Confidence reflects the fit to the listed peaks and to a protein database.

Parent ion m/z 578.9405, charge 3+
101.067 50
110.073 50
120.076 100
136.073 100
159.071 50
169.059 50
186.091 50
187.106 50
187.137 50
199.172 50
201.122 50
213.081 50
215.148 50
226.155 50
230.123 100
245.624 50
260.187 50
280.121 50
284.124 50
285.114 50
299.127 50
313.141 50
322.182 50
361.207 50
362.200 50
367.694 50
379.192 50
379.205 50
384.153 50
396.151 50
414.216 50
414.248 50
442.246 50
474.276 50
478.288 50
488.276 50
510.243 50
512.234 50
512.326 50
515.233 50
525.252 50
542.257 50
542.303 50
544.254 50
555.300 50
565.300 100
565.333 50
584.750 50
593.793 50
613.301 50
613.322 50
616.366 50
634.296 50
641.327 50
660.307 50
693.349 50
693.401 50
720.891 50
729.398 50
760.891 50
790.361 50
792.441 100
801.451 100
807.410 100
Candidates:
#1 YYGFFSYNGASVGFR - 0.90
Precursor mass error: +9.1 ppm; Backbone bonds with an ion: 6 of 14; Measured neutral mass: 1733.800 Da; Order not shown by the fragments: Y1-G3, F4-Y7, G9-A10, S11-V12, F14-R15
Peak annotations:
322.182	y2
379.205	y3
565.300	y5
693.349	y7
807.410	y8
384.153	b3
593.793	y11-H2O²⁺
136.073	immonium Y

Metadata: The sample: organism: Helicobacter pylori. Enzymatic digestion was performed using trypsin.